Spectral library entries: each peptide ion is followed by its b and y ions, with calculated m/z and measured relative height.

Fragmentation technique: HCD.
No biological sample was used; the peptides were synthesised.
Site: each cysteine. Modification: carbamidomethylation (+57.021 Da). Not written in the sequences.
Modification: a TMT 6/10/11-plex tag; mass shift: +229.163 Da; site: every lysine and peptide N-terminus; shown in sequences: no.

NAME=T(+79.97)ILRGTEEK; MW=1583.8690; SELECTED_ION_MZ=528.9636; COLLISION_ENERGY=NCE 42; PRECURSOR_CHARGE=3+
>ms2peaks
376.28 = 100 "y1+"
397.23 = 7 "b4++"
411.18 = 20 "b1+"
474.77 = 19 "y6++"
505.32 = 63 "y2+"
524.27 = 5 "b2+"
531.31 = 31 "y7++"
587.85 = 31 "y8++"
634.36 = 37 "y3+"
637.35 = 7 "b3+"
735.41 = 9 "y4+"
792.43 = 37 "y5+"

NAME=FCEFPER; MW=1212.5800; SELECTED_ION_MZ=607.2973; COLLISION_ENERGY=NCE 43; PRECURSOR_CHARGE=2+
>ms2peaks
175.12 = 100 "y1+"
304.16 = 3 "y2+"
377.24 = 26 "b1+"
401.21 = 24 "y3+"
537.27 = 36 "b2+"
548.28 = 33 "y4+"
666.31 = 70 "b3+"
677.33 = 4 "y5+"
813.38 = 17 "b4+"
837.36 = 9 "y6+"
910.43 = 1 "b5+"

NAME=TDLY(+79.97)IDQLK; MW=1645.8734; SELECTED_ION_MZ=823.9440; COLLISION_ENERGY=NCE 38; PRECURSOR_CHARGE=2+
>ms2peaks
331.22 = 23 "b1+"
376.28 = 82 "y1+"
446.24 = 100 "b2+"
489.36 = 24 "y2+"
559.33 = 28 "b3+"
617.42 = 75 "y3+"
732.45 = 24 "y4+"
802.36 = 28 "b4+"
845.53 = 17 "y5+"
915.44 = 10 "b5+"
1030.47 = 44 "b6+"
1088.56 = 9 "y6+"
1158.53 = 18 "b7+"
1201.64 = 16 "y7+"
1271.61 = 14 "b8+"
1316.67 = 7 "y8+"

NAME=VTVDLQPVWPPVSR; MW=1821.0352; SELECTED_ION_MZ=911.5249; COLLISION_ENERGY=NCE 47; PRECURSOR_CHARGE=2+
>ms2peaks
175.12 = 45 "y1+"
262.15 = 14 "y2+"
329.24 = 80 "b1+"
361.22 = 3 "y3+"
430.29 = 50 "b2+"
458.27 = 17 "y4+"
529.35 = 14 "b3+"
555.32 = 49 "y5+"
644.38 = 100 "b4+"
741.40 = 6 "y6+"
757.47 = 18 "b5+"
840.47 = 2 "y7+"
885.52 = 17 "b6+"
937.53 = 9 "y8+"
982.58 = 2 "b7+"
1065.58 = 1 "y9+"
1081.65 = 1 "b8+"
1178.67 = 9 "y10+"
1293.69 = 1 "y11+"

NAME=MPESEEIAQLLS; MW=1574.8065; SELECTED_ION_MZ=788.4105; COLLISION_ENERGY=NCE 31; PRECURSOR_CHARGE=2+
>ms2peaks
219.13 = 3 "y2+"
332.22 = 2 "y3+"
361.21 = 8 "b1+"
460.28 = 2 "y4+"
587.31 = 8 "b3+"
674.34 = 6 "b4+"
803.38 = 16 "b5+"
932.42 = 100 "b6+"
1045.51 = 26 "b7+"
1116.54 = 27 "b8+"
1244.60 = 23 "b9+"
1357.69 = 4 "b10+"

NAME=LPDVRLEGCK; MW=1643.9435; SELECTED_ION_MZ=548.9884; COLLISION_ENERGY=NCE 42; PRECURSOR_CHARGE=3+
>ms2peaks
268.66 = 1 "y2++"
343.25 = 50 "b1+"
376.28 = 12 "y1+"
405.76 = 4 "b5++"
440.31 = 2 "b2+"
496.28 = 3 "y6++"
526.82 = 2 "b7++"
536.31 = 6 "y2+"
545.82 = 100 "y7++"
555.33 = 71 "b3+"
593.33 = 24 "y3+"
651.86 = 10 "y9++"
654.40 = 3 "b4+"
722.37 = 11 "y4+"
835.45 = 9 "y5+"

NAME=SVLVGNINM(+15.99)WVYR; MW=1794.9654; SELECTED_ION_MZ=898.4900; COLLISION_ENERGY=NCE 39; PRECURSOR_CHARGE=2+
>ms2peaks
175.12 = 42 "y1+"
317.20 = 83 "b1+"
338.18 = 13 "y2+"
416.27 = 90 "b2+"
437.25 = 9 "y3+"
529.35 = 100 "b3+"
623.33 = 18 "y4+"
628.42 = 55 "b4+"
685.44 = 19 "b5+"
799.49 = 47 "b6+"
912.57 = 21 "b7+"
1026.61 = 18 "b8+"
1168.56 = 3 "y9+"
1173.65 = 3 "b9+"

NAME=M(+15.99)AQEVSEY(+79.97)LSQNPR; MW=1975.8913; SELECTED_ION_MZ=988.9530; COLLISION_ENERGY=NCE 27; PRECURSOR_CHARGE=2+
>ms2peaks
175.12 = 10 "y1+"
272.17 = 100 "y2+"
377.21 = 34 "b1+"
386.21 = 34 "y3+"
448.24 = 22 "b2+"
514.27 = 9 "y4+"
576.30 = 22 "b3+"
601.31 = 16 "y5+"
705.34 = 27 "b4+"
714.39 = 10 "y6+"
804.41 = 53 "b5+"
891.44 = 13 "b6+"
1086.46 = 9 "y8+"
1173.49 = 57 "y9+"
1272.56 = 29 "y10+"
1376.60 = 9 "b9+"
1401.60 = 12 "y11+"
1600.70 = 22 "y13+"
1705.73 = 17 "b12+"